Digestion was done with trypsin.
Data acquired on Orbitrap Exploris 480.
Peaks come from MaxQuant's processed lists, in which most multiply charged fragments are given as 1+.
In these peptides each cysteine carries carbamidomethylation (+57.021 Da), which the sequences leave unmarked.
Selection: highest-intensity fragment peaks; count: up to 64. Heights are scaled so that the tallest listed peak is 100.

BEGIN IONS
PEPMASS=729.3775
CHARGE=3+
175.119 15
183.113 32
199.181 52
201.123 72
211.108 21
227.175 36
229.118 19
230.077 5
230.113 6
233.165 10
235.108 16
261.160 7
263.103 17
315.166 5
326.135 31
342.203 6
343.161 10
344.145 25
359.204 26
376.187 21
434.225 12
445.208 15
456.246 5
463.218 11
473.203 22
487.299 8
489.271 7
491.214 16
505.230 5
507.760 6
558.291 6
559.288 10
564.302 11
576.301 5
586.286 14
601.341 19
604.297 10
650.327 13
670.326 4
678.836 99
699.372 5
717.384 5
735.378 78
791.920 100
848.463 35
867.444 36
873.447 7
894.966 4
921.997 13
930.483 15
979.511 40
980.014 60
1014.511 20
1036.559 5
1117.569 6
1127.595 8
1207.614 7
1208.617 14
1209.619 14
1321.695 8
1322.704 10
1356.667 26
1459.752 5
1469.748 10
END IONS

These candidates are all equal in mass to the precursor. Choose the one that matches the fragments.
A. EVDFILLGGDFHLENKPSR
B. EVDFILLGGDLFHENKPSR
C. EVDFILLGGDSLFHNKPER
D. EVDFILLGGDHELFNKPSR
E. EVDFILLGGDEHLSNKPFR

(B)
The matched b and y ions number 20 for A, 24 for B, 17 for C, 20 for D and 17 for E.

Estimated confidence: near certain
Assigned peaks: 175.119 (y1), 359.204 (y3), 487.299 (y4), 601.341 (y5), 867.444 (y7), 434.225 (y7(2+)), 1014.511 (y8), 507.760 (y8(2+)), 1127.595 (y9), 564.302 (y9(2+)), 650.327 (y11(2+)), 1356.667 (y12), 678.836 (y12(2+)), 1469.748 (y13), 735.378 (y13(2+)), 791.920 (y14(2+)), 848.463 (y15(2+)), 921.997 (y16(2+)), 979.511 (y17(2+)), 229.118 (b2), 344.145 (b3), 491.214 (b4), 604.297 (b5), 717.384 (b6), 670.326 (y12-17(2+)), 211.108 (b2-18), 326.135 (b3-18), 473.203 (b4-18), 586.286 (b5-18), 699.372 (b6-18), 201.123 (a2), 463.218 (a4), 576.301 (a5), 199.181 (internal IL-28), 227.175 (internal IL), 230.077 (internal GGD), 233.165 (internal FI-28), 235.108 (internal DF-28), 261.160 (internal FI), 263.103 (internal DF), 343.161 (internal LGGD), 376.187 (internal DFI), 489.271 (internal DFIL), 980.014 (y17(2+) iso1)